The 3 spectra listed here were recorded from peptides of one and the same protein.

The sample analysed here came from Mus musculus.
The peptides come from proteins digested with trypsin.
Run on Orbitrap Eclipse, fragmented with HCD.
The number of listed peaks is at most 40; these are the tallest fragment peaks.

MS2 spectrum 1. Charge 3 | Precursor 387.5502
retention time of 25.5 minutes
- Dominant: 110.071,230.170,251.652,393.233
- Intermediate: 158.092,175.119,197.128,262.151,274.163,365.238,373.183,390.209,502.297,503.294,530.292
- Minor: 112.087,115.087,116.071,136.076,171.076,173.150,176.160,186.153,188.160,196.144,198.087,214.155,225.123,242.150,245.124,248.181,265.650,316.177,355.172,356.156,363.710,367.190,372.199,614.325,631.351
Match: [TMT6plex]-YHQLQSR, 99%
Peak labels: imm. H (110.071) | imm. R-NH3 (112.087) | imm. Y (136.076) | y1-NH3 (158.092) | y1 (175.119) | QL-CO internal (214.155) | whole tag (230.170) | QL internal (242.150) | y2-NH3 (245.124) | y2 (262.151) | b2²⁺ (265.650) | y5²⁺ (316.177) | a1 (365.238) | y3-H2O (372.199) | y3-NH3 (373.183) | y3 (390.209) | b1 (393.233) | a2 (502.297) | y4 (503.294) | b2 (530.292) | y5-NH3 (614.325) | y5 (631.351)

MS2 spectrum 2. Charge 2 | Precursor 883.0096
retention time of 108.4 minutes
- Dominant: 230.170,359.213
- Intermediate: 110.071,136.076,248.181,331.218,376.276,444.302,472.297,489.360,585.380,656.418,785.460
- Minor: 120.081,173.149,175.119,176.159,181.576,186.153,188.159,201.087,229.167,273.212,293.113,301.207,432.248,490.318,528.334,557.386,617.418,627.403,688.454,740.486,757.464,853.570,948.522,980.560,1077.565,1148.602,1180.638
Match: [TMT6plex]-EIIAEYEAQIK[TMT6plex], 99%
Peak labels: imm. Y (136.076) | AE internal (201.087) | whole tag (230.170) | EY internal (293.113) | a1 (331.218) | b1 (359.213) | y1 (376.276) | a2 (444.302) | b2 (472.297) | y2 (489.360) | a3 (557.386) | b3 (585.380) | y3 (617.418) | b4 (656.418) | y4 (688.454) | a5 (757.464) | b5 (785.460) | b6 (948.522) | y6 (980.560) | b7 (1077.565) | b8 (1148.602) | y8 (1180.638)

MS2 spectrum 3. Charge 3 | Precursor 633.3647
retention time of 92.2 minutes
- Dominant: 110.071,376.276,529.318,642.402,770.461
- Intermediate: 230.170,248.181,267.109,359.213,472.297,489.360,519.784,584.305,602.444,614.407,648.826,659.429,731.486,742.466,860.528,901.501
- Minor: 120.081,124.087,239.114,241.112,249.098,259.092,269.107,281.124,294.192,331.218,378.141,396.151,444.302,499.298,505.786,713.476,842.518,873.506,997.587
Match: [TMT6plex]-EIGLQMHEELLK[TMT6plex], 99%
Peak labels: imm. H (110.071) | whole tag (230.170) | HE-CO internal (239.114) | MH-CO internal (241.112) | HE-H2O internal (249.098) | EE internal (259.092) | HE internal (267.109) | MH internal (269.107) | a1 (331.218) | b1 (359.213) | y1 (376.276) | HEE-H2O internal (378.141) | HEE internal (396.151) | a2 (444.302) | b2 (472.297) | y2 (489.360) | y6²⁺ (499.298) | b7²⁺ (519.784) | b3 (529.318) | b8²⁺ (584.305) | y3 (602.444) | a4 (614.407) | b4 (642.402) | b9²⁺ (648.826) | y4-H2O (713.476) | y4 (731.486) | a5 (742.466) | b5 (770.461) | y5-H2O (842.518) | y5 (860.528) | a6 (873.506) | b6 (901.501) | y6 (997.587)

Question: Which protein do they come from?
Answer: SLIT-ROBO Rho GTPase-activating protein 3 (Srgap3, Q812A2).

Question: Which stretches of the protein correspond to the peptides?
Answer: EIIAEYEAQIK (12-22), EIGLQMHEELLK (144-155), YHQLQSR (359-365).

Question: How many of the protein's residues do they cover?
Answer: The protein has 1099 residues and they cover 30 of them (3%).